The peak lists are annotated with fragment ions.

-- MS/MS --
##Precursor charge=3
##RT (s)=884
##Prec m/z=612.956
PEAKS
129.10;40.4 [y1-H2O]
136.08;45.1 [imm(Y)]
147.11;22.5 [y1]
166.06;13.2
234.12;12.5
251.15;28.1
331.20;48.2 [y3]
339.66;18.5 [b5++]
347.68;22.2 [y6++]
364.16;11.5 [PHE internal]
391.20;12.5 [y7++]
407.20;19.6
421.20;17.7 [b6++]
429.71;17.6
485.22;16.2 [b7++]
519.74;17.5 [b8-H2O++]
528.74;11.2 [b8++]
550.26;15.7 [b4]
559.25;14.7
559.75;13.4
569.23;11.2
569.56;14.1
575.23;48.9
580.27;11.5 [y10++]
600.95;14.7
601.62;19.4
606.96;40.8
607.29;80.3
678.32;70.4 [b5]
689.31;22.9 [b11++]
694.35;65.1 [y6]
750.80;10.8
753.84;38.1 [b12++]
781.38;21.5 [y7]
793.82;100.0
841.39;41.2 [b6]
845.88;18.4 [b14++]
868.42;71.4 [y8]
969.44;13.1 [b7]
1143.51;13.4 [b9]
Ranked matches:
1. YRTEQYQSSPHEPSK | 0.99
Molecular formula: C79H117N23O28
Share of listed intensity explained: 60%
Observed mass: 1835.846 Da

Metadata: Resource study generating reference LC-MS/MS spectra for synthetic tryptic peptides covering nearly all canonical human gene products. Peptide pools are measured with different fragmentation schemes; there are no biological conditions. Experimental condition: run type: standard. Fragmentation was done with HCD. Origin: chemical peptide synthesis.